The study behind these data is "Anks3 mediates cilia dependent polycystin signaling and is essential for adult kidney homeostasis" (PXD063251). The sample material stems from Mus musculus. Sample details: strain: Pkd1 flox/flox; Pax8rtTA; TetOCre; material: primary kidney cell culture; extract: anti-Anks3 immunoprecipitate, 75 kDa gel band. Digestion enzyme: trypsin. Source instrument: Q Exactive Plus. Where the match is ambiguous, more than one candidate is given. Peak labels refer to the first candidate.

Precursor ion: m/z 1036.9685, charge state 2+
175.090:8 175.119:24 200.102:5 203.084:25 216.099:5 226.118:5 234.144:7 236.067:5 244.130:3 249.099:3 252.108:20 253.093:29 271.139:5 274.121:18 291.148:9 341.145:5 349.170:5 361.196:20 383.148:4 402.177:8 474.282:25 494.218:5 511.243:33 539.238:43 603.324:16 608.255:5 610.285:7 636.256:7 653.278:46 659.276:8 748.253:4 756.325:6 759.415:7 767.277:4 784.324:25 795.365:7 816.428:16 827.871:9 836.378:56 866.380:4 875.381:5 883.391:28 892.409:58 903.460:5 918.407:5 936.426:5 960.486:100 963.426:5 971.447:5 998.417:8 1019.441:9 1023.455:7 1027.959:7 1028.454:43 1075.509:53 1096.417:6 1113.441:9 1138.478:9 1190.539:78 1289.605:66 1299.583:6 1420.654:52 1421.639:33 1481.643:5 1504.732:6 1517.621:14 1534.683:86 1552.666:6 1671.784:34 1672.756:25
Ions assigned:
175.119,y1 +R
361.196,y2 +W
474.282,y3 +I
603.324,y4 +E
759.415,y6 +GV
816.428,y7 +G
903.460,y8 +S
960.486,y9 +G
1075.509,y10 +D
1190.539,y11 +D
1289.605,y12 +V
1420.654,y13 +M
1534.683,y14 +N
836.378,y15^2 +H
971.447,y18^2 +AAQ
203.084,b2 +MA
274.121,b3 +A
402.177,b4 +Q
539.238,b5 +H
653.278,b6 +N
784.324,b7 +M
883.391,b8 +V
998.417,b9 +D
1113.441,b10 +D
827.871,y15-NH3^2
636.256,b6-NH3
1096.417,b10-NH3
175.090,a2
511.243,a5
756.325,a7
1027.959,parent-H2O^2
1028.454,parent-NH3^2
200.102,internal-AQ
252.108,internal-HN
271.139,internal-AAQ
383.148,internal-HNM
Proposed peptide: MAAQHNMVDDGSGGVEIWR
Match confidence: 0.99
Modifications: none | Chemical formula: C86H133N27O29S2 | Theoretical neutral mass: 2071.9204 Da | Error: +1.0 ppm | Explained intensity: 73% | Cleavages seen: 17 of 18 | Protein match: Scinderin (Scin, Q60604) | Species: Mus musculus | Observed mass: 2071.922 Da | Termini: one end was not made by the enzyme | Order taken from the database: G14-V15